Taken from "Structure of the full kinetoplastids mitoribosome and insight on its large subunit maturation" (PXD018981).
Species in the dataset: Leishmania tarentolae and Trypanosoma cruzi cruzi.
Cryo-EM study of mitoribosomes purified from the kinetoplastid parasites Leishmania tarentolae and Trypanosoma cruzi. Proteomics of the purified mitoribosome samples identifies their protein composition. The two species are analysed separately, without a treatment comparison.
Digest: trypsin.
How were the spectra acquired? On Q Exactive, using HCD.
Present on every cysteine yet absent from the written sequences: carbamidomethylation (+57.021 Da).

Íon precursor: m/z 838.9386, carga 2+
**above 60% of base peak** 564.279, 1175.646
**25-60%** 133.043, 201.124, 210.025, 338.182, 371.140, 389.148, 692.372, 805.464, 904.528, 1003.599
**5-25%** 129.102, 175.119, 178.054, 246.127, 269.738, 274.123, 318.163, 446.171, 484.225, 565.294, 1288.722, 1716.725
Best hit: EVCLGDVVLKPEYR
Match probability: 99%
Alternative assignments: none close
Mods: only the fixed ones | Formula: C74H121N19O23S | Share of listed intensity explained: 85% | Bonds covered: 9 of 13 | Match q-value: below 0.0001 | Protein's organism: Leishmania tarentolae | Neutral mass: 1675.863 Da | Residues the ladder does not order: E1-C3, G5-D6, P11-E12
Explained peaks:
  175.119 y1
  338.182 y2
  564.279 y4
  692.372 y5
  805.464 y6
  904.528 y7
  1003.599 y8
  1175.646 y10
  1288.722 y11
  389.148 b3
  371.140 b3-18
  484.225 b4-18
  201.124 a2
  246.127 internal-CL-28
  274.123 internal-CL
  446.171 internal-CLGD
  133.043 imm. C(cam)